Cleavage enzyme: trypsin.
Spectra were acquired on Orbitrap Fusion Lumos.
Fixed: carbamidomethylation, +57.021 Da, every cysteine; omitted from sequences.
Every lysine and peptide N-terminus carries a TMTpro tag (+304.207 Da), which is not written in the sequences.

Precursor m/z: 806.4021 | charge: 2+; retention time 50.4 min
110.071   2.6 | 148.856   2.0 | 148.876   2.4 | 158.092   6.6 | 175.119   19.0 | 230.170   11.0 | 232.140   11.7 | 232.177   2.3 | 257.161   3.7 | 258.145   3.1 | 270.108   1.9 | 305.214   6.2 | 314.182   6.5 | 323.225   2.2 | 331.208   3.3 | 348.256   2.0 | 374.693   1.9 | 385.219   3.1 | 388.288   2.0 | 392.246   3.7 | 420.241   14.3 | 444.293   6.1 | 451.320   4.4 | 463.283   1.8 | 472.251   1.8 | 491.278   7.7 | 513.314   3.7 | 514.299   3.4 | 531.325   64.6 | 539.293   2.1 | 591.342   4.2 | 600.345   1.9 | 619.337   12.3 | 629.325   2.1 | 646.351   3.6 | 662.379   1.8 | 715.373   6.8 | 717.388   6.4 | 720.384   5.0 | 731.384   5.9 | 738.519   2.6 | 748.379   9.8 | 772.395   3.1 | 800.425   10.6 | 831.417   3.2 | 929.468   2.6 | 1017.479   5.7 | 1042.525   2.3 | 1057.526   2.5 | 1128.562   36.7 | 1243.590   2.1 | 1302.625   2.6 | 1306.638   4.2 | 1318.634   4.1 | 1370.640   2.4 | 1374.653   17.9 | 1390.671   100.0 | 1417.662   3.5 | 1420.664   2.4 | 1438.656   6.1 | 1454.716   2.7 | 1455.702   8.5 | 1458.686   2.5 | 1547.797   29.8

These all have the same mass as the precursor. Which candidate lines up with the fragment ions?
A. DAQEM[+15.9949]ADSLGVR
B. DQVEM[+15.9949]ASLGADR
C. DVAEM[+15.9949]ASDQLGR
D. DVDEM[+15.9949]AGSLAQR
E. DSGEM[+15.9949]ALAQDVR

Answer: A (DAQEM[+15.9949]ADSLGVR). The b and y ion matches total 10 for A, 2 for B, 3 for C, 2 for D and 2 for E.

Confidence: very high
Interpreted peaks: y1-NH3+ 158.092 | y1+ 175.119 | y2-NH3+ 257.161 | internal SLG 258.145 | tag ion 305.214 | y3-NH3+ 314.182 | y3+ 331.208 | a1+ 392.246 | b1+ 420.241 | y4+ 444.293 | a2+ 463.283 | b2+ 491.278 | y5-H2O+ 513.314 | y5-NH3+ 514.299 | y5+ 531.325 | a3+ 591.342 | b3+ 619.337 | y6-NH3+ 629.325 | y6+ 646.351 | y7+ 717.388 | a4+ 720.384 | b4+ 748.379 | y8-CH4SO+ 800.425 | b5-CH4SO+ 831.417 | y9-CH4SO+ 929.468 | b7-CH4SO+ 1017.479 | y10-CH4SO+ 1057.526 | y11-CH4SO+ 1128.562 | b11-NH3+ 1420.664